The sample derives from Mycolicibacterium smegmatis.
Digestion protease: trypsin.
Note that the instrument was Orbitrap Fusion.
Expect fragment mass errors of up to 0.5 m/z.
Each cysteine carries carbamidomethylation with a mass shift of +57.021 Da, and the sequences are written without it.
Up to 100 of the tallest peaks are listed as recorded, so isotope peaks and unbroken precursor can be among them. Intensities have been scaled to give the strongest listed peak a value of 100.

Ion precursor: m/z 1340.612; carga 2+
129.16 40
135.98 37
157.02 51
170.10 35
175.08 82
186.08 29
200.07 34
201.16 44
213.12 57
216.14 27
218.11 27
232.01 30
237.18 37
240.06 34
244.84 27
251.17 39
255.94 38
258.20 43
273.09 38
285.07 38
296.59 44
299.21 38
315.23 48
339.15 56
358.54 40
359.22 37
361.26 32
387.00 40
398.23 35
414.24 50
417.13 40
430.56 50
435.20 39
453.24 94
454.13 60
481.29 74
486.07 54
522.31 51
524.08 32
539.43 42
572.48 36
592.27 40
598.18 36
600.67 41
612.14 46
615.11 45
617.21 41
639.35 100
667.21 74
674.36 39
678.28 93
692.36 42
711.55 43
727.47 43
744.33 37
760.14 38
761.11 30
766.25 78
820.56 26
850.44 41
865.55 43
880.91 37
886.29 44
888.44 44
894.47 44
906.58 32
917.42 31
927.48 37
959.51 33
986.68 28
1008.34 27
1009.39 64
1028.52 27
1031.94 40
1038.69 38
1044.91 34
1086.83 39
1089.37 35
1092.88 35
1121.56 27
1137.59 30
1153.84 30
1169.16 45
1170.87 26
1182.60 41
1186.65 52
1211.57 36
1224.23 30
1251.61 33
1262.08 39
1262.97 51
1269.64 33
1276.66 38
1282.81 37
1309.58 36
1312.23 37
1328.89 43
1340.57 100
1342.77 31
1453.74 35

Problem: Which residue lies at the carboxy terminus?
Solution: R, arginine.

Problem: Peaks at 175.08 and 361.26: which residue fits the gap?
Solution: Gap 186.18: tryptophan (W), residue mass 186.08.

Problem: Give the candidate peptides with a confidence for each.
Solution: VEDHWVQTELDGTTYLDTESWR (99%)

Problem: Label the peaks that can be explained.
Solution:
* 135.98 = immonium Y
* 175.08 = y1+
* 201.16 = a2+
* 361.26 = y2+
* 481.29 = b4+
* 667.21 = b5+
* 678.28 = y5+
* 766.25 = b6+
* 894.47 = b7+
* 1169.16 = y19++

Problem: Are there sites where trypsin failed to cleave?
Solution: No missed sites.

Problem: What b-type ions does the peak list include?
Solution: b4, b5, b6 and b7.

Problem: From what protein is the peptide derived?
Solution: Glycine cleavage T protein (Aminomethyl transferase) (MSMEI_5642, I7G8V2), residues 83 to 104.

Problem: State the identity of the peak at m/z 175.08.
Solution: mz=175.08; ion=y1+; description=the last residue (R), charge 1+